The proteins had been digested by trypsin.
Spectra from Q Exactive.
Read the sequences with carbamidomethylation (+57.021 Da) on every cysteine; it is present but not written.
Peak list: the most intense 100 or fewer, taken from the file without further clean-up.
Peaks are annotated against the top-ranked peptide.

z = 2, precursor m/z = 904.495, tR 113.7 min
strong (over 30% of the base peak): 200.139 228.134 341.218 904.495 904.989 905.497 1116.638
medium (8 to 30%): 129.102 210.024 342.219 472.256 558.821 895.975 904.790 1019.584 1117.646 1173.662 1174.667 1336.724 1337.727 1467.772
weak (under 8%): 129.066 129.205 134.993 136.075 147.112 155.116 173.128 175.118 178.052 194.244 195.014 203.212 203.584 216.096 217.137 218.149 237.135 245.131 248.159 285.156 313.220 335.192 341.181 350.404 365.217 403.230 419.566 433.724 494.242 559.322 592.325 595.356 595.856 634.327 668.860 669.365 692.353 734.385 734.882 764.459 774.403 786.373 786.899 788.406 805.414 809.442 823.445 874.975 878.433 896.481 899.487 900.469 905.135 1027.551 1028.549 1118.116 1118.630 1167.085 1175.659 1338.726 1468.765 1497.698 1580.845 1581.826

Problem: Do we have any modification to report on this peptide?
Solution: No modification to report.

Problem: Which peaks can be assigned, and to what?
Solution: {"129.102": "y1-H2O", "136.075": "imm Y", "147.112": "y1", "200.139": "a2", "216.096": "int. GTG", "217.137": "int. LM-CO", "218.149": "y2", "228.134": "b2", "245.131": "int. LM", "313.220": "a3", "341.218": "b3", "342.219": "b3 isotope", "365.217": "y3", "472.256": "b4", "558.821": "y11++", "559.322": "y11++ isotope", "668.860": "y13++", "669.365": "y13++ isotope", "734.385": "y14++", "734.882": "y14++ isotope", "764.459": "y7", "895.975": "precursor-NH3++", "896.481": "precursor-NH3++ isotope", "904.495": "precursor++", "904.989": "precursor++ isotope", "905.497": "precursor++ 2nd isotope", "1019.584": "y10", "1116.638": "y11", "1117.646": "y11 isotope", "1173.662": "y12", "1174.667": "y12 isotope", "1336.724": "y13", "1337.727": "y13 isotope", "1338.726": "y13 2nd isotope", "1467.772": "y14", "1468.765": "y14 isotope", "1580.845": "y15"}

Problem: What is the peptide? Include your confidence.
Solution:
* NILMYGPPGTGKTLFAK | 99%

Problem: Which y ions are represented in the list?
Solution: y1, y2, y3, y7, y10, y11, y12, y13, y14 and y15.

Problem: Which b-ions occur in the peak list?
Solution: b2, b3 and b4.

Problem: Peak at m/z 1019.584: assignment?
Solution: m/z 1019.584 is due to y10, that is, the last 10 residues (PGTGKTLFAK), charge 1+.